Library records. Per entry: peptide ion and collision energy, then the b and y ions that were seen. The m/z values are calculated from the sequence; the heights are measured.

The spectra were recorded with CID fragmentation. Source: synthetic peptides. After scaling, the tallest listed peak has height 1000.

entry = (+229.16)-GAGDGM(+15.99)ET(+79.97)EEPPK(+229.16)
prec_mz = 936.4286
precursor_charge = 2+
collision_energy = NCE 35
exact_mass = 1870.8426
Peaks
358.229 <30> [b2]  376.276 <320> [y1]  415.250 <30> [b3]  473.328 <90> [y2]
530.277 <550> [b4]  569.765 <30> [y7^2]  570.381 <1000> [y3]  587.299 <20> [b5]
699.424 <90> [y4]  734.334 <20> [b6]  828.466 <200> [y5]  863.377 <70> [b7]
1009.480 <20> [y6]  1173.433 <40> [b9]  1285.558 <50> [y8]  1302.476 <500> [b10]
1342.580 <160> [y9]  1399.529 <10> [b11]

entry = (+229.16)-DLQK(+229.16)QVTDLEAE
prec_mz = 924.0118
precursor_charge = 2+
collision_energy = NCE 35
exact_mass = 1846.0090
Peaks
345.197 <40> [b1]  458.281 <20> [b2]  586.340 <60> [b3]  631.346 <30> [y9^2]
636.390 <80> [b7^2]  693.903 <1000> [b8^2]  695.375 <160> [y10^2]  750.445 <270> [b9^2]
751.917 <50> [y11^2]  814.967 <830> [b10^2]  850.485 <630> [b11^2]  904.426 <10> [y8]
943.598 <20> [b4]  1071.656 <30> [b5]  1170.725 <30> [b6]  1261.684 <20> [y9]
1271.772 <10> [b7]  1386.799 <10> [b8]  1502.826 <20> [y11]

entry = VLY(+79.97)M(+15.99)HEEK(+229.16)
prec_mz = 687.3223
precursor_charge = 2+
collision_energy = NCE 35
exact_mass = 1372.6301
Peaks
213.160 <30> [b2]  376.276 <370> [y1]  386.214 <170> [y4^2]  456.189 <340> [b3]
459.731 <140> [y5^2]  505.318 <540> [y2]  581.246 <1000> [y6^2]  603.225 <270> [b4]
634.361 <600> [y3]  637.788 <700> [y7^2]  740.284 <170> [b5]  771.420 <650> [y4]
869.326 <270> [b6]  918.455 <200> [y5]  998.369 <230> [b7]  1161.485 <50> [y6]

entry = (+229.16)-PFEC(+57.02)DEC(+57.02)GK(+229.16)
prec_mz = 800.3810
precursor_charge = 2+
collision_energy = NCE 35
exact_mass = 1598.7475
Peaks
327.223 <20> [b1]  361.689 <10> [y4^2]  376.276 <180> [y1]  419.202 <20> [y5^2]
433.297 <120> [y2]  474.291 <130> [b2]  499.218 <10> [y6^2]  563.739 <10> [y7^2]
593.328 <240> [y3]  603.334 <380> [b3]  637.273 <20> [y8^2]  722.370 <1000> [y4]
763.365 <190> [b4]  837.397 <130> [y5]  878.392 <820> [b5]  997.428 <310> [y6]
1007.434 <160> [b6]  1126.471 <140> [y7]  1167.465 <60> [b7]  1224.486 <120> [b8]
1273.539 <100> [y8]

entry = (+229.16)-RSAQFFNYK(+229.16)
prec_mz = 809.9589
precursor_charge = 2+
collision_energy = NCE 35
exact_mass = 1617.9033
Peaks
376.276 <352> [y1]  386.271 <132> [b1]  400.729 <31> [y4^2]  473.303 <57> [b2]
474.263 <31> [y5^2]  483.772 <19> [b6^2]  538.292 <25> [y6^2]  539.339 <245> [y2]
540.793 <63> [b7^2]  544.340 <76> [b3]  617.327 <38> [y8^2]  622.325 <31> [b8^2]
653.382 <251> [y3]  672.399 <107> [b4]  800.450 <1000> [y4]  819.467 <63> [b5]
947.519 <189> [y5]  966.536 <107> [b6]  1075.577 <88> [y6]  1080.579 <201> [b7]
1146.615 <126> [y7]  1233.646 <302> [y8]  1243.642 <145> [b8]

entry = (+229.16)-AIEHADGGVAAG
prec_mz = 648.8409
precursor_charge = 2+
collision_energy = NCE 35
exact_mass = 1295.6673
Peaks
414.291 <10> [b2]  433.732 <30> [b6^2]  462.243 <30> [b7^2]  490.754 <160> [b8^2]
540.288 <390> [b9^2]  543.334 <20> [b3]  575.806 <1000> [b10^2]  611.325 <910> [b11^2]
617.289 <40> [y8]  680.393 <30> [b4]  751.430 <30> [b5]  866.457 <30> [b6]
923.478 <10> [b7]  980.500 <10> [b8]  1079.568 <10> [b9]

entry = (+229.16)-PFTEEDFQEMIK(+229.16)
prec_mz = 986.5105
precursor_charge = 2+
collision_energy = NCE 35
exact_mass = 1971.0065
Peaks
376.276 <370> [y1]  474.291 <100> [b2]  489.360 <140> [y2]  512.789 <10> [y6^2]
575.339 <100> [b3]  620.400 <240> [y3]  699.345 <60> [y9^2]  704.382 <210> [b4]
749.443 <130> [y4]  823.403 <20> [y11^2]  833.424 <230> [b5]  877.501 <120> [y5]
948.451 <1000> [b6]  1024.570 <730> [y6]  1095.520 <140> [b7]  1139.597 <240> [y7]
1223.578 <150> [b8]  1268.639 <230> [y8]  1352.621 <240> [b9]  1397.682 <90> [y9]
1483.661 <210> [b10]  1498.730 <110> [y10]  1596.745 <230> [b11]  1645.798 <40> [y11]

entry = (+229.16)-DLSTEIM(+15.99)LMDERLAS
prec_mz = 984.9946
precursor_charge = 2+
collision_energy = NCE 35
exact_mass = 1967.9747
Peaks
345.197 <250> [b1]  446.272 <125> [y4]  575.315 <1000> [y5]  775.404 <375> [b5]
840.413 <250> [b12^2]  888.488 <500> [b6]  896.955 <250> [b13^2]  932.473 <875> [b14^2]
934.466 <250> [y8]  1081.502 <125> [y9]  1194.586 <125> [y10]  1394.674 <500> [b10]

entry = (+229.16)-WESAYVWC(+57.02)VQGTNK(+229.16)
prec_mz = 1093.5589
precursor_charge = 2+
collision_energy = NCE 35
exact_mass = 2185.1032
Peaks
376.276 <140> [y1]  416.250 <110> [b1]  490.319 <80> [y2]  518.276 <10> [y7^2]
545.292 <250> [b2]  591.366 <70> [y3]  632.324 <220> [b3]  648.388 <320> [y4]
703.361 <410> [b4]  742.382 <10> [y10^2]  776.446 <240> [y5]  777.900 <60> [y11^2]
821.416 <30> [y12^2]  866.425 <830> [b5]  875.515 <240> [y6]  965.493 <930> [b6]
1035.545 <520> [y7]  1151.572 <250> [b7]  1221.625 <1000> [y8]  1311.603 <200> [b8]
1320.693 <440> [y9]  1410.671 <150> [b9]  1483.756 <250> [y10]  1538.730 <180> [b10]
1554.794 <90> [y11]  1595.751 <30> [b11]  1641.826 <200> [y12]  1696.799 <40> [b12]
1770.868 <100> [y13]  1810.842 <50> [b13]

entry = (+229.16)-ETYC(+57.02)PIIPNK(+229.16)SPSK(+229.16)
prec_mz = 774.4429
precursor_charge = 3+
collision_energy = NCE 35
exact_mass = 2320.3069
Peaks
359.213 <40> [b1]  376.276 <40> [y1]  460.260 <50> [b2]  463.308 <20> [y2]
502.829 <50> [y5^2]  559.850 <20> [y6^2]  560.361 <150> [y3]  608.377 <1000> [y7^2]
623.324 <100> [b3]  647.393 <120> [y4]  664.919 <180> [y8^2]  721.461 <20> [y9^2]
783.354 <210> [b4]  837.968 <140> [b10^2]  850.003 <60> [y11^2]  881.484 <150> [b11^2]
931.534 <60> [y12^2]  973.526 <30> [b13^2]  982.058 <110> [y13^2]  993.491 <190> [b6]
1004.650 <20> [y5]  1106.575 <270> [b7]  1118.693 <20> [y6]  1215.746 <320> [y7]
1328.830 <20> [y8]

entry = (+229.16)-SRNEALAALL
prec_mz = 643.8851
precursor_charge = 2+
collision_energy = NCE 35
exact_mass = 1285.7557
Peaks
245.186 <50> [y2]  394.217 <40> [b5^2]  450.759 <80> [b6^2]  473.303 <20> [b2]
486.277 <330> [b7^2]  500.344 <20> [y5]  521.796 <1000> [b8^2]  571.381 <20> [y6]
578.338 <830> [b9^2]  587.346 <190> [b3]  716.389 <40> [b4]  787.426 <30> [b5]
900.510 <60> [b6]  971.547 <80> [b7]  1042.584 <220> [b8]  1155.668 <10> [b9]

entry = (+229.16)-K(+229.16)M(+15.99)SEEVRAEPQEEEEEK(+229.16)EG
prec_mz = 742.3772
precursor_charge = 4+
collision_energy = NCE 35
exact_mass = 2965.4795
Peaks
512.281 <300> [b9^3]  540.294 <200> [b5^2]  562.340 <400> [y3]  587.428 <100> [b1]
630.333 <300> [b12^3]  667.879 <100> [b7^2]  672.990 <500> [y15^3]  691.382 <1000> [y4]
703.397 <200> [b8^2]  716.836 <800> [y10^2]  759.375 <500> [b15^3]  767.919 <100> [b9^2]
781.357 <300> [y11^2]  802.390 <400> [b16^3]  820.425 <300> [y5]  821.496 <100> [b3]
921.476 <200> [b17^3]  944.996 <300> [b12^2]  949.468 <200> [y6]  950.538 <100> [b4]
1009.517 <100> [b13^2]  1074.038 <100> [b14^2]  1078.510 <200> [y7]  1432.664 <200> [y10]